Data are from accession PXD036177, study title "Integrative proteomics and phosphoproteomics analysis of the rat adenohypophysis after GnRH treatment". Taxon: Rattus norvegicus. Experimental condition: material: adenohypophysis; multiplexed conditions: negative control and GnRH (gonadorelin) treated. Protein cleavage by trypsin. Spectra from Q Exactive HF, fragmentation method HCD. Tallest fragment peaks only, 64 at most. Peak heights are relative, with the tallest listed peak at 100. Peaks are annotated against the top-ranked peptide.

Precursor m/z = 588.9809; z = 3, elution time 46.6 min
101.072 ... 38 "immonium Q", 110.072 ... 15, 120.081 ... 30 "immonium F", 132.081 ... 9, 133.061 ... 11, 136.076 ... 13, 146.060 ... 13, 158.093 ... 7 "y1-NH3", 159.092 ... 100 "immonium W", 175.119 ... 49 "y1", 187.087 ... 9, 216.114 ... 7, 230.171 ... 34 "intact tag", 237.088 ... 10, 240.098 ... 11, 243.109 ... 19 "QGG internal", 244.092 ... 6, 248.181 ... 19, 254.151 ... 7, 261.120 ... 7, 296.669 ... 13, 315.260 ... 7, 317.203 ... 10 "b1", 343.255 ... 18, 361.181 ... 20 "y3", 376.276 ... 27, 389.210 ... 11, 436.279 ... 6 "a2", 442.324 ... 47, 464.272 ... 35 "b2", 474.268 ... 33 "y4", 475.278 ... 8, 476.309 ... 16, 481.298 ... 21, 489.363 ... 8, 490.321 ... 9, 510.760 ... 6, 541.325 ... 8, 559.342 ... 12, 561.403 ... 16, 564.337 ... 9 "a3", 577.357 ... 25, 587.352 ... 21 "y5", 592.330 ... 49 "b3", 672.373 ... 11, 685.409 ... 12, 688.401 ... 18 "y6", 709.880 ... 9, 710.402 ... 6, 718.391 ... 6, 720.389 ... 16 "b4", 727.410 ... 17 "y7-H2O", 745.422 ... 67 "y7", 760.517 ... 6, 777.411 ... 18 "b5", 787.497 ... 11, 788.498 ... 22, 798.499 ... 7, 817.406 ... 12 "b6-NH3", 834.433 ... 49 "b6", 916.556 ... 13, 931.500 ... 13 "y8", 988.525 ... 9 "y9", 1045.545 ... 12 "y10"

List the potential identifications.
* [TMT6plex]-SFQQGGWGTLLADR (very strong)

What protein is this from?
Isoamyl acetate-hydrolyzing esterase 1 homolog (Iah1, Q711G3), residues 29 to 42.

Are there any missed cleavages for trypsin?
None present.

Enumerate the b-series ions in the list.
b1, b2, b3, b4, b5 and b6.